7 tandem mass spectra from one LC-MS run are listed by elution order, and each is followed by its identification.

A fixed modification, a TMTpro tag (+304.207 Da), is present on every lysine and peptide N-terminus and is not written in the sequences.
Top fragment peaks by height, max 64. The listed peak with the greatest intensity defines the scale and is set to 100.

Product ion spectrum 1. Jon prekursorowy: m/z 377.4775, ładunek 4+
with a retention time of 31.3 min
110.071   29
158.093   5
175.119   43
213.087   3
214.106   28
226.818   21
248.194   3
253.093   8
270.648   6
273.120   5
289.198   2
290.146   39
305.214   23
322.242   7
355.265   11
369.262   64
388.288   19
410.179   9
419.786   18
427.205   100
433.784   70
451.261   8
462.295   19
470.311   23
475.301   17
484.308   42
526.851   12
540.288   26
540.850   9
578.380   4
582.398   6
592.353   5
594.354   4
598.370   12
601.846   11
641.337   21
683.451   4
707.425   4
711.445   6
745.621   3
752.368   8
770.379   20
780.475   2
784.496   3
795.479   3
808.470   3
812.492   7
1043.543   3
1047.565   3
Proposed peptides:
  KETLHDR (confidence 99%)
PTMs: only the fixed ones | Mass error: -0.2 ppm | Cleavages seen: 6 of 6 | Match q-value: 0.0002
Fragment ions:
110.071   29 [immonium H]
158.093   5 [y_1-NH3]
175.119   43 [y_1]
213.087   3 [unassigned]
214.106   28 [y_3(2+)]
226.818   21 [unassigned]
248.194   3 [unassigned]
253.093   8 [HD internal]
270.648   6 [y_4(2+)]
273.120   5 [y_2-NH3]
289.198   2 [unassigned]
290.146   39 [y_2]
305.214   23 [cleaved tag]
322.242   7 [unassigned]
355.265   11 [unassigned]
369.262   64 [b_1(2+)]
388.288   19 [unassigned]
410.179   9 [y_3-NH3]
419.786   18 [unassigned]
427.205   100 [y_3]
433.784   70 [b_2(2+)]
451.261   8 [unassigned]
462.295   19 [unassigned]
470.311   23 [unassigned]
475.301   17 [b_3-H2O(2+)]
484.308   42 [b_3(2+)]
526.851   12 [unassigned]
540.288   26 [y_4]
540.850   9 [b_4(2+)]
578.380   4 [unassigned]
582.398   6 [unassigned]
592.353   5 [unassigned]
594.354   4 [unassigned]
598.370   12 [unassigned]
601.846   11 [unassigned]
641.337   21 [y_5]
683.451   4 [unassigned]
707.425   4 [unassigned]
711.445   6 [unassigned]
745.621   3 [unassigned]
752.368   8 [y_6-H2O]
770.379   20 [y_6]
780.475   2 [unassigned]
784.496   3 [unassigned]
795.479   3 [unassigned]
808.470   3 [unassigned]
812.492   7 [unassigned]
1043.543   3 [unassigned]
1047.565   3 [unassigned]

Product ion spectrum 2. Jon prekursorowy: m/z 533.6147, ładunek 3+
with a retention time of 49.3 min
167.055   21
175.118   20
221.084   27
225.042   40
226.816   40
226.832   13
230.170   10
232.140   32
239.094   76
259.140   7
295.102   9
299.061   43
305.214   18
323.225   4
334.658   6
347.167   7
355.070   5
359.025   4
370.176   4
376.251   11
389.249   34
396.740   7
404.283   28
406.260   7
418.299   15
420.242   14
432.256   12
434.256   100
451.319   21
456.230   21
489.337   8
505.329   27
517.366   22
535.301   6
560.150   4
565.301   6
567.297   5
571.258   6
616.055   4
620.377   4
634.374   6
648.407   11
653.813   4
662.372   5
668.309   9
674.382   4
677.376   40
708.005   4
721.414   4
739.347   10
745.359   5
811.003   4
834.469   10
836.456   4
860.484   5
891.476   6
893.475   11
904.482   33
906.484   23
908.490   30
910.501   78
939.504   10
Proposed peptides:
  VIMPDAPDHGSR (confidence 90%)
PTMs: only the fixed ones | Mass error: +1.0 ppm | Cleavages seen: 8 of 11 | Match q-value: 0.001
Fragment ions:
167.055   21 [unassigned]
175.118   20 [y_1]
221.084   27 [unassigned]
225.042   40 [unassigned]
226.816   40 [unassigned]
226.832   13 [unassigned]
230.170   10 [unassigned]
232.140   32 [unassigned]
239.094   76 [unassigned]
259.140   7 [unassigned]
295.102   9 [unassigned]
299.061   43 [unassigned]
305.214   18 [cleaved tag]
323.225   4 [unassigned]
334.658   6 [y_6(2+)]
347.167   7 [unassigned]
355.070   5 [unassigned]
359.025   4 [unassigned]
370.176   4 [y_7(2+)]
376.251   11 [unassigned]
389.249   34 [unassigned]
396.740   7 [unassigned]
404.283   28 [b_1]
406.260   7 [unassigned]
418.299   15 [unassigned]
420.242   14 [unassigned]
432.256   12 [unassigned]
434.256   100 [unassigned]
451.319   21 [unassigned]
456.230   21 [y_4]
489.337   8 [unassigned]
505.329   27 [unassigned]
517.366   22 [b_2]
535.301   6 [unassigned]
560.150   4 [unassigned]
565.301   6 [unassigned]
567.297   5 [unassigned]
571.258   6 [y_5]
616.055   4 [unassigned]
620.377   4 [unassigned]
634.374   6 [unassigned]
648.407   11 [b_3]
653.813   4 [unassigned]
662.372   5 [unassigned]
668.309   9 [y_6]
674.382   4 [unassigned]
677.376   40 [unassigned]
708.005   4 [unassigned]
721.414   4 [unassigned]
739.347   10 [y_7]
745.359   5 [unassigned]
811.003   4 [unassigned]
834.469   10 [unassigned]
836.456   4 [unassigned]
860.484   5 [b_5]
891.476   6 [unassigned]
893.475   11 [unassigned]
904.482   33 [unassigned]
906.484   23 [unassigned]
908.490   30 [unassigned]
910.501   78 [unassigned]
939.504   10 [unassigned]

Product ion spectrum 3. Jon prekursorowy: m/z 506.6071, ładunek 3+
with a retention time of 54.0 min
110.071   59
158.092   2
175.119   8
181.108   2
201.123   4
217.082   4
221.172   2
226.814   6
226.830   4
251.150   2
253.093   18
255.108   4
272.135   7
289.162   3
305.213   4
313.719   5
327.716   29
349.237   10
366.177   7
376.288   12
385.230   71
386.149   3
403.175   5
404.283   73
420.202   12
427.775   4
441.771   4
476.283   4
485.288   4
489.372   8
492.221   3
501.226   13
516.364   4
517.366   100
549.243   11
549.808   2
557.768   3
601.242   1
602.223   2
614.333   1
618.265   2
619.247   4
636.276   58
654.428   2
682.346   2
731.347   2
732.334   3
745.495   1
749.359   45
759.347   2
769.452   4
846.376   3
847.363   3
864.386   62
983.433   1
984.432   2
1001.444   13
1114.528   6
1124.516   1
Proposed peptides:
  VIHDISEMNR (confidence 99%)
PTMs: only the fixed ones | Mass error: +0.1 ppm | Cleavages seen: 9 of 9 | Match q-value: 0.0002
Fragment ions:
110.071   59 [immonium H]
158.092   2 [y_1-NH3]
175.119   8 [y_1]
181.108   2 [unassigned]
201.123   4 [IS internal]
217.082   4 [SE internal]
221.172   2 [unassigned]
226.814   6 [unassigned]
226.830   4 [unassigned]
251.150   2 [IH internal]
253.093   18 [HD internal]
255.108   4 [unassigned]
272.135   7 [y_2-NH3]
289.162   3 [y_2]
305.213   4 [cleaved tag]
313.719   5 [unassigned]
327.716   29 [b_3(2+)]
349.237   10 [unassigned]
366.177   7 [y_6-H2O(2+)]
376.288   12 [a_1]
385.230   71 [b_4(2+)]
386.149   3 [unassigned]
403.175   5 [y_3-NH3]
404.283   73 [b_1]
420.202   12 [y_3]
427.775   4 [unassigned]
441.771   4 [b_5(2+)]
476.283   4 [b_6-H2O(2+)]
485.288   4 [b_6(2+)]
489.372   8 [a_2]
492.221   3 [y_8-H2O(2+)]
501.226   13 [y_8(2+)]
516.364   4 [unassigned]
517.366   100 [b_2]
549.243   11 [y_4]
549.808   2 [b_7(2+)]
557.768   3 [y_9(2+)]
601.242   1 [unassigned]
602.223   2 [unassigned]
614.333   1 [unassigned]
618.265   2 [y_5-H2O]
619.247   4 [y_5-NH3]
636.276   58 [y_5]
654.428   2 [b_3]
682.346   2 [unassigned]
731.347   2 [y_6-H2O]
732.334   3 [y_6-NH3]
745.495   1 [unassigned]
749.359   45 [y_6]
759.347   2 [unassigned]
769.452   4 [b_4]
846.376   3 [y_7-H2O]
847.363   3 [y_7-NH3]
864.386   62 [y_7]
983.433   1 [y_8-H2O]
984.432   2 [unassigned]
1001.444   13 [y_8]
1114.528   6 [y_9]
1124.516   1 [unassigned]

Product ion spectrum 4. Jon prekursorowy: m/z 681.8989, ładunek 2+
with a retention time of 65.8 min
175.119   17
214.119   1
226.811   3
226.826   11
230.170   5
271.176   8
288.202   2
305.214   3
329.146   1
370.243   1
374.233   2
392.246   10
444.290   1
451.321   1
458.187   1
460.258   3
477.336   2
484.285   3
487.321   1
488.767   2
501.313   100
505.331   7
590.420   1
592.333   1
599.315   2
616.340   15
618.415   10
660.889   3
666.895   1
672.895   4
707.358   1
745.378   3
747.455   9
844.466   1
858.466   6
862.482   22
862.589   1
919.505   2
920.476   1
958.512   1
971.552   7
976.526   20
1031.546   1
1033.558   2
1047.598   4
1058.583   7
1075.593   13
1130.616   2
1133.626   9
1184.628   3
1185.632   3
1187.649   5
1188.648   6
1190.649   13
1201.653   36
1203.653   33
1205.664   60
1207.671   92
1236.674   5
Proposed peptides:
  SLLEDGGVIR (confidence 99%)
PTMs: only the fixed ones | Mass error: -0.5 ppm | Cleavages seen: 9 of 9 | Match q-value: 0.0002
Fragment ions:
175.119   17 [y_1]
214.119   1 [GGV internal]
226.811   3 [unassigned]
226.826   11 [unassigned]
230.170   5 [unassigned]
271.176   8 [y_2-NH3]
288.202   2 [y_2]
305.214   3 [cleaved tag]
329.146   1 [DGGV internal]
370.243   1 [y_3-NH3]
374.233   2 [unassigned]
392.246   10 [b_1]
444.290   1 [y_4]
451.321   1 [unassigned]
458.187   1 [unassigned]
460.258   3 [unassigned]
477.336   2 [a_2]
484.285   3 [y_5-NH3]
487.321   1 [b_2-H2O]
488.767   2 [unassigned]
501.313   100 [y_5]
505.331   7 [b_2]
590.420   1 [a_3]
592.333   1 [unassigned]
599.315   2 [y_6-NH3]
616.340   15 [y_6]
618.415   10 [b_3]
660.889   3 [unassigned]
666.895   1 [unassigned]
672.895   4 [parent-H2O(2+)]
707.358   1 [unassigned]
745.378   3 [y_7]
747.455   9 [b_4]
844.466   1 [b_5-H2O]
858.466   6 [y_8]
862.482   22 [b_5]
862.589   1 [unassigned]
919.505   2 [b_6]
920.476   1 [unassigned]
958.512   1 [b_7-H2O]
971.552   7 [y_9]
976.526   20 [b_7]
1031.546   1 [unassigned]
1033.558   2 [unassigned]
1047.598   4 [a_8]
1058.583   7 [unassigned]
1075.593   13 [b_8]
1130.616   2 [unassigned]
1133.626   9 [unassigned]
1184.628   3 [unassigned]
1185.632   3 [unassigned]
1187.649   5 [unassigned]
1188.648   6 [unassigned]
1190.649   13 [unassigned]
1201.653   36 [unassigned]
1203.653   33 [unassigned]
1205.664   60 [unassigned]
1207.671   92 [unassigned]
1236.674   5 [unassigned]

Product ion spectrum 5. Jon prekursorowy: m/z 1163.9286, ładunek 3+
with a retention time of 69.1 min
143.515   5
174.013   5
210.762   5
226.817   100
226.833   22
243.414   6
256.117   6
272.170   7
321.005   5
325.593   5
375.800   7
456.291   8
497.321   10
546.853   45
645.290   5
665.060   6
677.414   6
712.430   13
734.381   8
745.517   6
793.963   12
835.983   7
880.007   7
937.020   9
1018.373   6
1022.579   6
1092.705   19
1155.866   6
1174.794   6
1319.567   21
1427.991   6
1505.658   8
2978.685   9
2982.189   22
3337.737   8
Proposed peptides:
  QKGAVPYAYTANLGQPDEEDYDAIPR (confidence 90%)
PTMs: only the fixed ones | Mass error: -2.0 ppm | Cleavages seen: 10 of 25 | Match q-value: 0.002
Fragment ions:
143.515   5 [unassigned]
174.013   5 [unassigned]
210.762   5 [unassigned]
226.817   100 [unassigned]
226.833   22 [unassigned]
243.414   6 [unassigned]
256.117   6 [unassigned]
272.170   7 [y_2]
321.005   5 [unassigned]
325.593   5 [unassigned]
375.800   7 [unassigned]
456.291   8 [y_4]
497.321   10 [b_4(2+)]
546.853   45 [b_5(2+)]
645.290   5 [unassigned]
665.060   6 [unassigned]
677.414   6 [unassigned]
712.430   13 [b_8(2+)]
734.381   8 [y_6]
745.517   6 [unassigned]
793.963   12 [b_9(2+)]
835.983   7 [b_10-NH3(2+)]
880.007   7 [b_11(2+)]
937.020   9 [b_12(2+)]
1018.373   6 [unassigned]
1022.579   6 [unassigned]
1092.705   19 [b_5]
1155.866   6 [unassigned]
1174.794   6 [unassigned]
1319.567   21 [y_11]
1427.991   6 [unassigned]
1505.658   8 [unassigned]
2978.685   9 [unassigned]
2982.189   22 [unassigned]
3337.737   8 [unassigned]

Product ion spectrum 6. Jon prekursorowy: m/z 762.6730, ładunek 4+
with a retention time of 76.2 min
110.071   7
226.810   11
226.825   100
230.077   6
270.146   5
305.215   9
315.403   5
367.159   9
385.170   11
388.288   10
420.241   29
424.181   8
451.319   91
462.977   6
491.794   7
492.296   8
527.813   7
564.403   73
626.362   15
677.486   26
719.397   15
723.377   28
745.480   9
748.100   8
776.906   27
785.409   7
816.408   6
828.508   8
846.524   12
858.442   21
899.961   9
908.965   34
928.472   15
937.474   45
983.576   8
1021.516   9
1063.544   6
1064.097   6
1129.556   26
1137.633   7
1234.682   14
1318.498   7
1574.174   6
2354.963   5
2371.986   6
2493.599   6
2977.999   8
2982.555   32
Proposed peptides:
  DPNSTKADDYTGPATDLLLK (confidence 99%)
PTMs: only the fixed ones | Mass error: -0.5 ppm | Cleavages seen: 12 of 19 | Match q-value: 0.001
Fragment ions:
110.071   7 [unassigned]
226.810   11 [unassigned]
226.825   100 [unassigned]
230.077   6 [unassigned]
270.146   5 [PAT internal]
305.215   9 [cleaved tag]
315.403   5 [unassigned]
367.159   9 [unassigned]
385.170   11 [PATD internal]
388.288   10 [unassigned]
420.241   29 [b_1]
424.181   8 [unassigned]
451.319   91 [y_1]
462.977   6 [unassigned]
491.794   7 [unassigned]
492.296   8 [unassigned]
527.813   7 [unassigned]
564.403   73 [y_2]
626.362   15 [b_6(2+)]
677.486   26 [y_3]
719.397   15 [b_8(2+)]
723.377   28 [unassigned]
745.480   9 [unassigned]
748.100   8 [unassigned]
776.906   27 [b_9(2+)]
785.409   7 [unassigned]
816.408   6 [unassigned]
828.508   8 [unassigned]
846.524   12 [unassigned]
858.442   21 [b_10(2+)]
899.961   9 [b_11-H2O(2+)]
908.965   34 [b_11(2+)]
928.472   15 [b_12-H2O(2+)]
937.474   45 [b_12(2+)]
983.576   8 [unassigned]
1021.516   9 [b_14(2+)]
1063.544   6 [unassigned]
1064.097   6 [unassigned]
1129.556   26 [b_16(2+)]
1137.633   7 [unassigned]
1234.682   14 [b_6-NH3]
1318.498   7 [unassigned]
1574.174   6 [unassigned]
2354.963   5 [unassigned]
2371.986   6 [unassigned]
2493.599   6 [unassigned]
2977.999   8 [unassigned]
2982.555   32 [unassigned]

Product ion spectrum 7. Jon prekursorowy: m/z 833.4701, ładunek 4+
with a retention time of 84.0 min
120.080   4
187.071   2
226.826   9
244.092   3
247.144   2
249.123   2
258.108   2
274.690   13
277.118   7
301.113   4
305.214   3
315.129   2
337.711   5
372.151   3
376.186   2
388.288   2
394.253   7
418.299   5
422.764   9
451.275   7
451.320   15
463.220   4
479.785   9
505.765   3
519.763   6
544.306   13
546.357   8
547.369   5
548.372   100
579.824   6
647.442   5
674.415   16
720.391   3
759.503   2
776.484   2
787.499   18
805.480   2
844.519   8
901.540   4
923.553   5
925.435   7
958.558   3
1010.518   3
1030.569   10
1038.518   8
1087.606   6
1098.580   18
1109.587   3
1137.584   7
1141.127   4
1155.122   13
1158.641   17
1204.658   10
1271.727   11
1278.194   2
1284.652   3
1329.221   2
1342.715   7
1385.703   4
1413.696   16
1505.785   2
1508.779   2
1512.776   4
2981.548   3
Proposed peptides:
  LQQLGGGEAIPLEGREENIVFEVPK (confidence 99%)
PTMs: only the fixed ones | Mass error: +1.0 ppm | Cleavages seen: 17 of 24 | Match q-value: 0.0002
Fragment ions:
120.080   4 [immonium F]
187.071   2 [GE internal]
226.826   9 [unassigned]
244.092   3 [EN internal]
247.144   2 [VF internal]
249.123   2 [FE-CO internal]
258.108   2 [GEA internal]
274.690   13 [y_2(2+)]
277.118   7 [FE internal]
301.113   4 [GGGE internal]
305.214   3 [cleaved tag]
315.129   2 [GGEA internal]
337.711   5 [unassigned]
372.151   3 [unassigned]
376.186   2 [VFE internal]
388.288   2 [unassigned]
394.253   7 [unassigned]
418.299   5 [b_1]
422.764   9 [unassigned]
451.275   7 [unassigned]
451.320   15 [y_1]
463.220   4 [unassigned]
479.785   9 [unassigned]
505.765   3 [unassigned]
519.763   6 [unassigned]
544.306   13 [unassigned]
546.357   8 [b_2]
547.369   5 [unassigned]
548.372   100 [y_2]
579.824   6 [unassigned]
647.442   5 [y_3]
674.415   16 [b_3]
720.391   3 [unassigned]
759.503   2 [a_4]
776.484   2 [y_4]
787.499   18 [b_4]
805.480   2 [unassigned]
844.519   8 [b_5]
901.540   4 [b_6]
923.553   5 [y_5]
925.435   7 [unassigned]
958.558   3 [b_7]
1010.518   3 [unassigned]
1030.569   10 [y_15(2+)]
1038.518   8 [unassigned]
1087.606   6 [b_8]
1098.580   18 [b_18(2+)]
1109.587   3 [unassigned]
1137.584   7 [unassigned]
1141.127   4 [unassigned]
1155.122   13 [b_19(2+)]
1158.641   17 [b_9]
1204.658   10 [b_20(2+)]
1271.727   11 [b_10]
1278.194   2 [b_21(2+)]
1284.652   3 [unassigned]
1329.221   2 [y_22(2+)]
1342.715   7 [b_22(2+)]
1385.703   4 [unassigned]
1413.696   16 [unassigned]
1505.785   2 [unassigned]
1508.779   2 [unassigned]
1512.776   4 [unassigned]
2981.548   3 [unassigned]

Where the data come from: Digested with trypsin. The peptides were measured on Orbitrap Fusion Lumos.